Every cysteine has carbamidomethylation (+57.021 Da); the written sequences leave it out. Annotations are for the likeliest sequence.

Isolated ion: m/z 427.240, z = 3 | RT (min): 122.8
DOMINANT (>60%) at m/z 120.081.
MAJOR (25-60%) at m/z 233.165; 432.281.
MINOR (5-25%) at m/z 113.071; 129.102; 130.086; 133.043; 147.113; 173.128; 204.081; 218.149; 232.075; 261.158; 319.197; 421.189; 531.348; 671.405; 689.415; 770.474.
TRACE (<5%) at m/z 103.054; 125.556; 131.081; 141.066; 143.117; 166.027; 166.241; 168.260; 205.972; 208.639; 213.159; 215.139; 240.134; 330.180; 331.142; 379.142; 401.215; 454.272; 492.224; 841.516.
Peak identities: y(1) +K at 147.113; y(2) +A at 218.149; y(3) +T at 319.197; y(4) +L at 432.281; y(5) +V at 531.348; y(7) +GT at 689.415; b(2) +FL at 261.158; b(3) +C at 421.189; b(4) +A at 492.224; y(1)-18 at 129.102; y(1)-17 at 130.086; y(7)-18 at 671.405; y(8)-18 at 770.474; y(9)-18 at 841.516; a(2) at 233.165; int. CA-28 at 204.081; int. VL at 213.159; int. LT at 215.139; int. CA at 232.075; int. CAV at 331.142; immonium F at 120.081; immonium C(cam) at 133.043
Candidates:
1) FLCAVGTVLTAK - very high, 99%
PTMs: only the fixed ones
Elemental formula: C58H98N14O16S
Monoisotopic mass: 1278.7006 Da
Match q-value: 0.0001
Organism: Taeniopygia guttata

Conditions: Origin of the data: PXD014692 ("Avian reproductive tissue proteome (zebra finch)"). This one is from Taeniopygia guttata. Sample details: run type: fraction series; extract: RIPA buffer protein extract, SDS-PAGE in-gel tryptic digest. Digestion of the proteins employed trypsin. The spectra come from Q Exactive, and fragmentation was by HCD.